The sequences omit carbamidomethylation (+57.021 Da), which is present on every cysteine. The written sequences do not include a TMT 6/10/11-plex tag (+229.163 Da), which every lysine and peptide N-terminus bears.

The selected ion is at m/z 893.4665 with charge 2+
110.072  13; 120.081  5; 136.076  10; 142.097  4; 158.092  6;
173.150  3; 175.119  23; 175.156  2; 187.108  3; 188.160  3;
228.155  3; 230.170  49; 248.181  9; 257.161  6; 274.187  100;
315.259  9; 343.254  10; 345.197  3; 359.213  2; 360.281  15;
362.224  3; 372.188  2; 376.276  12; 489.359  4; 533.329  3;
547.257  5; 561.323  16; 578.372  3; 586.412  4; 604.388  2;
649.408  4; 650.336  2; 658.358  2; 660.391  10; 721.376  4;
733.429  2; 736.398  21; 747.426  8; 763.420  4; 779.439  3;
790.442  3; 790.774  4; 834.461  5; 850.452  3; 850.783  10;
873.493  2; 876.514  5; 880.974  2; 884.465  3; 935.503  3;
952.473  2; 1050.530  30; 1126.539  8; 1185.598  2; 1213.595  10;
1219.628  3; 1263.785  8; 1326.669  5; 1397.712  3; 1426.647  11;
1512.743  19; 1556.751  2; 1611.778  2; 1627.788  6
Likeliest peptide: LW[Dioxidation]VSSTDYLADVR
P(correct): 90%
Mods: dioxidation on W2
Calculated mass: 1784.9148 Da
Precursor error: +2.1 ppm
Matched intensity: 69%
Bond coverage: 12 of 12
Labelled peaks:
136.076  imm Y
158.092  y1-NH3
175.119  y1
187.108  int VS
230.170  tag ion
257.161  y2-NH3
274.187  y2
315.259  a1
343.254  b1
372.188  y3-NH3
533.329  a2
561.323  b2
660.391  b3
736.398  y6
747.426  b4
834.461  b5
884.465  parent-H2O²⁺
935.503  b6
952.473  y8
1050.530  b7
1126.539  y10
1185.598  a8
1213.595  b8
1326.669  b9
1397.712  b10
1426.647  y12-NH3
1512.743  b11

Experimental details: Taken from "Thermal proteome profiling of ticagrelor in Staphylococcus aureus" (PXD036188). The sample material stems from Staphylococcus aureus. Experimental condition: tmt mix: ticagrelor doses and temperatures (2D thermal proteome profiling). The digest was prepared with trypsin. What were the spectra measured on? Q Exactive.